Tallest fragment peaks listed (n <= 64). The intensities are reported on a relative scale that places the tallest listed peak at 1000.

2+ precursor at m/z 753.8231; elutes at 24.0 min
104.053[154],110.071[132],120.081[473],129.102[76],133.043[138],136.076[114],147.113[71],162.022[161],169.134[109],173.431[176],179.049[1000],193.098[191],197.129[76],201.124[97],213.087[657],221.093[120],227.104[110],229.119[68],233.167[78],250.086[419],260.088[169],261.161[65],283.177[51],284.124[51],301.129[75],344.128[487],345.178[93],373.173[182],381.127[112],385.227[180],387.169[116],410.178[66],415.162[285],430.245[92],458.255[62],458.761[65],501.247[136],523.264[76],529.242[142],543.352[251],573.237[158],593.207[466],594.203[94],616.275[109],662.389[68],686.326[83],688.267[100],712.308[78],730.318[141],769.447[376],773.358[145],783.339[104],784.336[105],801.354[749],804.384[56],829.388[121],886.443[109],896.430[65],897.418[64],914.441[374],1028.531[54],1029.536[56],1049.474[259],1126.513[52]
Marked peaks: imm(M) (104.053); imm(H) (110.071); imm(C(cam)) (133.043); imm(Y) (136.076); y1 (179.049); a2 (201.124); internal-PD (213.087); b2 (229.119); y2 (250.086); internal-YH (301.129); internal-PDM (344.128); y3 (381.127); internal-HSNA (410.178); internal-PDMA (415.162); a4 (501.247); b4 (529.242); y5 (593.207); b5 (616.275); b6-H2O (712.308); b6 (730.318); a7 (773.358); b7-H2O (783.339); b7-NH3 (784.336); b7 (801.354); a8 (886.443); b8-H2O (896.430); b8-NH3 (897.418); b8 (914.441); b10 (1126.513)
Best hit: IDYHSNAIPDMAC[Carbamidomethyl] - very high
Monoisotopic mass: 1505.6279 Da | Cleavages seen: 9 of 12 | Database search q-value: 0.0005 | Observed mass: 1505.632 Da | Termini: one end was not made by the enzyme

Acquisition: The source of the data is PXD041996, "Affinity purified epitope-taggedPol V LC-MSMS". The sample originates from Arabidopsis thaliana. RNA polymerase V was affinity purified from an Arabidopsis thaliana T87 cell line stably expressing FLAG-tagged NRPE1 and analysed by LC-MS/MS to confirm its subunit composition, supporting a cryo-EM structure of the Pol V elongation complex bound to KTF1. A single run was acquired. Conditions of this sample: strain: T87 cell line; material: cultured cells; genotype: stably expressing 3xFLAG-10xHis-NRPE1 and GFP; extract: anti-FLAG affinity purified Pol V complex; medium: JPL3 medium. The proteins had been digested by trypsin. Spectra were recorded on Q Exactive using HCD fragmentation.